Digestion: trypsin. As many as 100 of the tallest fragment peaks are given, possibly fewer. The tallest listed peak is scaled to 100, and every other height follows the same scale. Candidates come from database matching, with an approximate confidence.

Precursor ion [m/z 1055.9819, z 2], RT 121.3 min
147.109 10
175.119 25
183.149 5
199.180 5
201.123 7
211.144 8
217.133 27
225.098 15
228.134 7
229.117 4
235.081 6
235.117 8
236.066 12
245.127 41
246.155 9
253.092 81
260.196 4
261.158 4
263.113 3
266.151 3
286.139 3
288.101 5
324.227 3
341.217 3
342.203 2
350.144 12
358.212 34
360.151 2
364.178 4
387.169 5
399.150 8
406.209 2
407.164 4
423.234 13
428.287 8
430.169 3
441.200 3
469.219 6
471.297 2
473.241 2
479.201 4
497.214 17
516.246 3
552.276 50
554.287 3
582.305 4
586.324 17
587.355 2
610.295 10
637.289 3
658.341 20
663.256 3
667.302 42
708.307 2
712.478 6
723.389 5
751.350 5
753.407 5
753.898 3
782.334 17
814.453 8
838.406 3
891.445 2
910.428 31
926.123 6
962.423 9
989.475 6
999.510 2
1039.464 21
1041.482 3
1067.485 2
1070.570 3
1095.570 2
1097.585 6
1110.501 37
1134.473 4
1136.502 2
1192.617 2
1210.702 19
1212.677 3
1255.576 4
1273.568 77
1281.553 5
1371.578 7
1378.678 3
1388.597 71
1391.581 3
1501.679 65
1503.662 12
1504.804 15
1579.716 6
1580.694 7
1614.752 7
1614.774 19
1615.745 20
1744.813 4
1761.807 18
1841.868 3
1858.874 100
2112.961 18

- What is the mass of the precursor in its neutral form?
  It is 2109.949 Da, since (m/z − 1.00728) × 2 gives that value.

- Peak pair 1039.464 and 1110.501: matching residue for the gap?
  Gap: 71.037 | Match: alanine (A) | Residue mass: 71.037

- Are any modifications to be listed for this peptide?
  No modification to report.

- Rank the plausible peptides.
  DHPFLLDYAEKDDEFTR
Estimated confidence: strong, 90%
Other contenders: none

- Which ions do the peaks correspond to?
  175.119 is y1; 201.123 is int LD-28; 217.133 is int PF-28; 225.098 is a2; 229.117 is int LD; 235.081 is b2-18; 235.117 is int HP; 245.127 is int PF; 253.092 is b2; 261.158 is int FL; 342.203 is int LLD; 350.144 is b3; 358.212 is int PFL; 406.209 is y3-17; 423.234 is y3; 469.219 is a4; 471.297 is int PFLL; 479.201 is b4-18; 497.214 is b4; 552.276 is y4; 582.305 is a5; 586.324 is int PFLLD; 610.295 is b5; 637.289 is y10^2; 667.302 is y5; 723.389 is b6; 751.350 is y12^2; 782.334 is y6; 838.406 is b7; 910.428 is y7; 989.475 is y16-18^2; 1039.464 is y8; 1110.501 is y9; 1255.576 is y10-18; 1273.568 is y10; 1371.578 is y11-17; 1388.597 is y11; 1501.679 is y12; 1614.774 is y13; 1744.813 is y14-17; 1761.807 is y14; 1841.868 is y15-17; 1858.874 is y15